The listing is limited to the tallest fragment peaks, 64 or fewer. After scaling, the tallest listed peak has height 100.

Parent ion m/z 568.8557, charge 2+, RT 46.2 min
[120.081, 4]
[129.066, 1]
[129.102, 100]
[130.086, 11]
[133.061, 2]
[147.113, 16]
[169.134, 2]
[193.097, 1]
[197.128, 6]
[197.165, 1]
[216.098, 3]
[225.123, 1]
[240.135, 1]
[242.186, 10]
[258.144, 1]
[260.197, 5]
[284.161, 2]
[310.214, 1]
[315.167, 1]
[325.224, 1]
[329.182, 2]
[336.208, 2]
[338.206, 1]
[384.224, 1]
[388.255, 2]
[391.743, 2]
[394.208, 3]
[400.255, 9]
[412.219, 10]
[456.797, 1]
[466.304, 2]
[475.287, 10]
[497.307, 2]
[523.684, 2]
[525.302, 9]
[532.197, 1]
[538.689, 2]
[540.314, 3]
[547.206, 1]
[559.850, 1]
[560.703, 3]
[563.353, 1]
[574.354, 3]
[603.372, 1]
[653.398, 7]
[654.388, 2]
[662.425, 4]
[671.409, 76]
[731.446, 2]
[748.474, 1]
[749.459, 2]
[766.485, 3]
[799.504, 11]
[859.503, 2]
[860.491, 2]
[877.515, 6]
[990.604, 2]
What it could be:
#1 [Glu->pyro-Glu]-EIIKPVSQIK, 75%
#2 none of these, 25%
Annotated peaks: 129.102 = y1-H2O+, 130.086 = y1-NH3+, 147.113 = y1+, 197.128 = a2+, 216.098 = SQ internal, 225.123 = b2+, 242.186 = y2-H2O+, 260.197 = y2+, 284.161 = PVS internal, 310.214 = a3+, 315.167 = VSQ internal, 325.224 = KPV internal, 329.182 = SQI internal, 336.208 = y6++, 338.206 = b3+, 388.255 = y3+, 391.743 = y7-NH3++, 400.255 = y7++, 412.219 = PVSQ internal, 456.797 = y8++, 466.304 = b4+, 475.287 = y4+, 525.302 = PVSQI internal, 559.850 = precursor-H2O++, 563.353 = b5+, 574.354 = y5+, 653.398 = y6-H2O+, 654.388 = y6-NH3+, 662.425 = b6+, 671.409 = y6+, 731.446 = b7-H2O+, 749.459 = b7+, 799.504 = y7+, 859.503 = b8-H2O+, 860.491 = b8-NH3+, 877.515 = b8+, 990.604 = b9+

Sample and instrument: Species sampled: Trichoplusia ni. Conditions of this sample: strain: High Five cells; material: purified recombinant human UBR4/KCMF1/CALM1 complex with copurified insect proteins; extract: HisTrap affinity and size-exclusion purification. Digestion: trypsin. For these measurements the instrument was Orbitrap Exploris 480 and fragmentation was done by HCD.